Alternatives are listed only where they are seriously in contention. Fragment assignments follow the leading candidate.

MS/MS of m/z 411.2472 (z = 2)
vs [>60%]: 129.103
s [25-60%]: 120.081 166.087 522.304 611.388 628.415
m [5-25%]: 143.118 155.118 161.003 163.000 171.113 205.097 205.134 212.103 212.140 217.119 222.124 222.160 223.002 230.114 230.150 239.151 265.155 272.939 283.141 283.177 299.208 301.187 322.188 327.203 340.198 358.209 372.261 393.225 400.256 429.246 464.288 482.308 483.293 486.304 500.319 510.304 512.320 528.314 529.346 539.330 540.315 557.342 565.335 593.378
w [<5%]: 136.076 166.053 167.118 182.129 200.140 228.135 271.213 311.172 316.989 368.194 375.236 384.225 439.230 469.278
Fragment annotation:
imm(F) 120.081
y(1) 166.087
b(2)-H2O 239.151
y(2) 265.155
int TKA-H2O 283.177
int KAV 299.208
int TKA 301.187
b(3)-H2O 340.198
b(3) 358.209
int TKAV 400.256
int QTKA 429.246
y(4) 464.288
b(4)-NH3 469.278
b(4) 486.304
a(5) 529.346
b(5)-H2O 539.330
b(5)-NH3 540.315
b(5) 557.342
y(5) 565.335
Candidates, best first:
  KQTKAVF - 99%
Elemental formula: C38H64N10O10 | Monoisotopic mass: 820.4807 Da | Backbone bonds with an ion: 5 of 6 | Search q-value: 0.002 | From protein: Aspartic protease 1 (asp-1, G5EEI4) | Protein positions: 296-302 | Taxon: Caenorhabditis elegans | Observed mass: 820.480 Da | Specificity: one end was not made by the enzyme | Order taken from the database: K1-Q2

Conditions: The sample was obtained from Caenorhabditis elegans. Digestion of the proteins employed chymotrypsin.